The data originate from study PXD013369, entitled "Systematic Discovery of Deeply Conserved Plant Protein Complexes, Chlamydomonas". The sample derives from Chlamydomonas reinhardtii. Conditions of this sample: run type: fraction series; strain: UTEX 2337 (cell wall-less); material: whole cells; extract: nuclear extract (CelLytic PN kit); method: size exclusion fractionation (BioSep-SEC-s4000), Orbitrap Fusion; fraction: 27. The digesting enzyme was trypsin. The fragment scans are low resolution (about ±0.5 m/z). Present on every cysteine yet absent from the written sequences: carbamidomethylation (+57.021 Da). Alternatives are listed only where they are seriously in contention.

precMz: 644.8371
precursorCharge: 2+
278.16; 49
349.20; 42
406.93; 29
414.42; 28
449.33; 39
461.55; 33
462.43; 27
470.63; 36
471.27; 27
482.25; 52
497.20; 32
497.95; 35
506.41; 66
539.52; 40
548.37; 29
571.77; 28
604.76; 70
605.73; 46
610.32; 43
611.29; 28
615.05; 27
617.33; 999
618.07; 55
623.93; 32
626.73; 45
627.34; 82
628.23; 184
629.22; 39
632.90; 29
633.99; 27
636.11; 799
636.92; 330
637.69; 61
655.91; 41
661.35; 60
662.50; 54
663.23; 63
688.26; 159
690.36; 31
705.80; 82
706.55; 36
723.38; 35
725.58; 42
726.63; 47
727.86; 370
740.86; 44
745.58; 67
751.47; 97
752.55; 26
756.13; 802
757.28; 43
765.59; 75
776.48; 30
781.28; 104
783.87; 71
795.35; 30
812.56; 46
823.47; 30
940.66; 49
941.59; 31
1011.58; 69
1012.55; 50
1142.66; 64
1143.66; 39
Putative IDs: {"QIRDDLAQAMK": "near certain, 99%"}
Precursor mass error: -0.7 ppm
Cleavages seen: 6 of 10
Observed mass: 1287.660 Da
Peak annotations: 278.16 is y2, 349.20 is y3, 548.37 is y5, 610.32 is b5-18, 628.23 is b5, 629.22 is b5 isotope, 636.11 is precursor-18^2+, 661.35 is y6, 723.38 is b6-18, 776.48 is y7, 795.35 is b7-17, 812.56 is b7, 940.66 is b8, 941.59 is b8 isotope, 1011.58 is b9, 1012.55 is b9 isotope